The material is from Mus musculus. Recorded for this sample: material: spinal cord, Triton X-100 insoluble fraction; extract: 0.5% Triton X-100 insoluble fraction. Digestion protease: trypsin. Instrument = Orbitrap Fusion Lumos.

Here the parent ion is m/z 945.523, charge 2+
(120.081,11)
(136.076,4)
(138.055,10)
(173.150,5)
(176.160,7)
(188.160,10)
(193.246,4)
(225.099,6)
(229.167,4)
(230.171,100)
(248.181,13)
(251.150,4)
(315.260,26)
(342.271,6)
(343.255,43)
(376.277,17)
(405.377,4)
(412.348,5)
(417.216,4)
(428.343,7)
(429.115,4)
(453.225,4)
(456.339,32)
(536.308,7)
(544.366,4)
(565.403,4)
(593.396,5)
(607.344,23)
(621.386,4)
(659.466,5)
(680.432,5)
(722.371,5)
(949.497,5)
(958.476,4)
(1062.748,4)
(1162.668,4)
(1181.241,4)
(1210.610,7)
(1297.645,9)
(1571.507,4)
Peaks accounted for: 376.277 y1; 536.308 y2; 607.344 y3; 722.371 y4; 949.497 y6; 1210.610 y9; 1297.645 y10; 343.255 b1; 456.339 b2; 593.396 b3; 680.432 b4; 315.260 a1; 428.343 a2; 565.403 a3; 225.099 HS internal; 251.150 IH internal; 120.081 immonium F; 230.171 tag ion
What it could be:
- (+229.16)-IIHSGGFNLDAC(+57.02)K(+229.16), 99%
Modifications: a TMT 6/10/11-plex tag on the N-terminus, carbamidomethylation on C12 and a TMT 6/10/11-plex tag on K13; Molecular formula: C78[13C]8H138N20[15N]2O23S; Theoretical neutral mass: 1889.0235 Da; Cleavages seen: 9 of 12; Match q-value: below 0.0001; Protein: Guanine nucleotide-binding protein G(z) subunit alpha (Gnaz, O70443); Protein positions: 55-67; Neutral mass: 1889.031 Da; Order not fixed by the main ion series: G5-F7, N8-L9